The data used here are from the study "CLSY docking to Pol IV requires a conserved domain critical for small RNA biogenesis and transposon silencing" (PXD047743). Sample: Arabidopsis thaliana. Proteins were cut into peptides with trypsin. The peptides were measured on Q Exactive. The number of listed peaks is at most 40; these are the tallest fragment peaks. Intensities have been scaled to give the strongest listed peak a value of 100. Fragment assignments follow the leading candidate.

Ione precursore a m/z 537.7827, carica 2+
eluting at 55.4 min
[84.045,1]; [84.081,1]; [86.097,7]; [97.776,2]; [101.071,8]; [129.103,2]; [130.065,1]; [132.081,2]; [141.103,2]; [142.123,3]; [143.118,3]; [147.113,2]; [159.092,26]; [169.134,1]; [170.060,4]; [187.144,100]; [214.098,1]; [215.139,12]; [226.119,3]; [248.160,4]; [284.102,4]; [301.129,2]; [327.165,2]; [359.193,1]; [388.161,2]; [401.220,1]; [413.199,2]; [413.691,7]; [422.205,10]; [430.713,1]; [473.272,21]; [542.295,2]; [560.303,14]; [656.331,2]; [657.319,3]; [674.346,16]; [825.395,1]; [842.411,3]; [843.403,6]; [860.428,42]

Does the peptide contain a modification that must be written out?
Nope.

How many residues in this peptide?
It has 9 residues.

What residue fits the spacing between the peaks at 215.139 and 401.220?
The spacing comes out at 186.081. That corresponds to tryptophan (W), residue mass 186.079.

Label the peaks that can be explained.
147.11 (y1), 248.16 (y2), 473.27 (y4), 560.30 (y5), 674.35 (y6), 860.43 (y7), 430.71 (y7^2), 215.14 (b2), 401.22 (b3), 129.10 (y1-18), 359.19 (y3-17), 542.30 (y5-18), 656.33 (y6-18), 657.32 (y6-17), 842.41 (y7-18), 843.40 (y7-17), 422.21 (y7-17^2), 187.14 (a2), 226.12 (internal PQ), 301.13 (internal WN), 327.17 (internal PQT), 388.16 (internal WNS), 84.05 (imm Q-17), 84.08 (imm K-17), 86.10 (imm L/I), 101.07 (imm Q), 159.09 (imm W)

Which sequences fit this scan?
* TIWNSPQTK (prob. 99%)

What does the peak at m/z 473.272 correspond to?
What appears at m/z 473.272 is y4, namely the last 4 residues (PQTK), charge 1+.

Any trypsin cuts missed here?
None were missed.

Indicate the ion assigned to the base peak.
The ion at m/z 187.144 is a2, corresponding to the first 2 residues (TI), charge 1+, minus CO.